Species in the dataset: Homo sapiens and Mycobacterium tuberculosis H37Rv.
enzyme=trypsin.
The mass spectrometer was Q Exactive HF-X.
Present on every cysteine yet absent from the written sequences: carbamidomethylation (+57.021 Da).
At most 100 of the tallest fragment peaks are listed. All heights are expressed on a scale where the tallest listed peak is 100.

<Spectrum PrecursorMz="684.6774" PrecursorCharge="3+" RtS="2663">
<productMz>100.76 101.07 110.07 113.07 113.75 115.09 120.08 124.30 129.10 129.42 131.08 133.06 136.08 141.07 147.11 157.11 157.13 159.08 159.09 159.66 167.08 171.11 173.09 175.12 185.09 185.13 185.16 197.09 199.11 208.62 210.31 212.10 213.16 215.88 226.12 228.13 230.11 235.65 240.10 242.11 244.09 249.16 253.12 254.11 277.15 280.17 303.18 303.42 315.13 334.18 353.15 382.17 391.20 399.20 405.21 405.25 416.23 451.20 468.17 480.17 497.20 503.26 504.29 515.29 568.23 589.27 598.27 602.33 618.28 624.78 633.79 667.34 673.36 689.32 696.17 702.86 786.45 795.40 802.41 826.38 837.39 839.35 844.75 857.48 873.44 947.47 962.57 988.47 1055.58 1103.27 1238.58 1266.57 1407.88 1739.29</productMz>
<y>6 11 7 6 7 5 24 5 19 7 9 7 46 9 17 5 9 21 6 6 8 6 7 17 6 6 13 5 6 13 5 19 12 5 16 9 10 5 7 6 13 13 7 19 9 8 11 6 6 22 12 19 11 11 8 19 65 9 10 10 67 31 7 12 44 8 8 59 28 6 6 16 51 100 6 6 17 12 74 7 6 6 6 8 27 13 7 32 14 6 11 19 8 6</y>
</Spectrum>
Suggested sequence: ASALW[+31.9898]SHPDPTALASVPGSR (prob. 0.85)
Modifications: dioxidation on W5 | Molecular formula: C89H138N26O30 | Calculated monoisotopic mass: 2051.0072 Da | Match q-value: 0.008 | Taxon: Mycobacterium tuberculosis
Matched peaks: 175.12 -> y1+, 416.23 -> y4+, 208.62 -> y4++, 515.29 -> y5+, 602.33 -> y6+, 673.36 -> y7+, 786.45 -> y8+, 857.48 -> y9+, 1055.58 -> y11+, 702.86 -> y14++, 947.47 -> y18++, 159.08 -> b2+, 230.11 -> b3+, 598.27 -> b11++, 1266.57 -> b12+, 633.79 -> b12++, 157.11 -> y1-H2O+, 399.20 -> y4-NH3+, 141.07 -> b2-H2O+, 212.10 -> b3-H2O+, 589.27 -> b11-H2O++, 624.78 -> b12-H2O++, 131.08 -> a2+, 1238.58 -> a12+, 242.11 -> internal PGS, 110.07 -> immonium H, 159.09 -> immonium W